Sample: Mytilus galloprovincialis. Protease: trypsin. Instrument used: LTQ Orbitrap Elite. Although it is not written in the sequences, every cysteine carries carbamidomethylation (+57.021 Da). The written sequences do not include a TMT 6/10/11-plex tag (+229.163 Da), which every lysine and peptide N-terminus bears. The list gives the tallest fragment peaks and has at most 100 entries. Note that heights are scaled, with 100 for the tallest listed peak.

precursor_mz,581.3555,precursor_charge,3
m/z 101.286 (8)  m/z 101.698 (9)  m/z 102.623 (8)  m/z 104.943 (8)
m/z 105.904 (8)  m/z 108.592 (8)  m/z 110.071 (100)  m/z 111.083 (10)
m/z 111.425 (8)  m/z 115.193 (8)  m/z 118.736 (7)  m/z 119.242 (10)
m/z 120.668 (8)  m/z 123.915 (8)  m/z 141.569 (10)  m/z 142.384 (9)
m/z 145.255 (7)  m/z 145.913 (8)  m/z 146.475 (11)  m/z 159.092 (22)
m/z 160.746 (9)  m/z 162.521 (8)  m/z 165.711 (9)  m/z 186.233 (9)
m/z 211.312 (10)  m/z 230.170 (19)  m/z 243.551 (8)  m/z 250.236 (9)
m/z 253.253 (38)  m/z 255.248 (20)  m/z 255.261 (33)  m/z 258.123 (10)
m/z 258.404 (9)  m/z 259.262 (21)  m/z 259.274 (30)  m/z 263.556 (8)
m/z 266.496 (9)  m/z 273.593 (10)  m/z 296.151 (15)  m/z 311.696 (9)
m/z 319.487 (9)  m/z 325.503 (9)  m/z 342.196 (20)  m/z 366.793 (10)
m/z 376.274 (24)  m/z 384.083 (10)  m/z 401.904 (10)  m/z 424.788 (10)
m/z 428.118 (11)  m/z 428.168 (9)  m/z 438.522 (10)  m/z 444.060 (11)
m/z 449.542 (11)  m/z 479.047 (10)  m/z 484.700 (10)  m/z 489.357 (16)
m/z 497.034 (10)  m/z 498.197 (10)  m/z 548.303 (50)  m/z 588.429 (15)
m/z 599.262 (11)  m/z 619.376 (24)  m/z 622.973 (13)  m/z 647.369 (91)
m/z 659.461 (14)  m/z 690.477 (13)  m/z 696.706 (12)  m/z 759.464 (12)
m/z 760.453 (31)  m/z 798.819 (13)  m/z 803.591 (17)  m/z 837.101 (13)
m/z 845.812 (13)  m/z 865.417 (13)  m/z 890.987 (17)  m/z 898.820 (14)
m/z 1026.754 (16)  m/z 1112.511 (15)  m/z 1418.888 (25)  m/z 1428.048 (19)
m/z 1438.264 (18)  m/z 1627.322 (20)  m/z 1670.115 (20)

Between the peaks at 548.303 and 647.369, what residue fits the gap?
Taking the difference yields 99.066, in agreement with valine (V), residue mass 99.068.

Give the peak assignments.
{"110.071": "Imm-H", "159.092": "Imm-W", "230.170": "whole tag", "376.274": "y1", "489.357": "y2", "548.303": "b3", "588.429": "y3", "619.376": "a4", "647.369": "b4", "659.461": "y4", "760.453": "b5"}

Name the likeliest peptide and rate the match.
#1 GFNVLHWAVLK - 99%

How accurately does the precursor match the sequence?
The m/z should be 581.3554 in theory, so the error is +0.1 ppm.

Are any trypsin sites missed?
Missed cleavages: none.

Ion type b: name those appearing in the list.
b3, b4 and b5.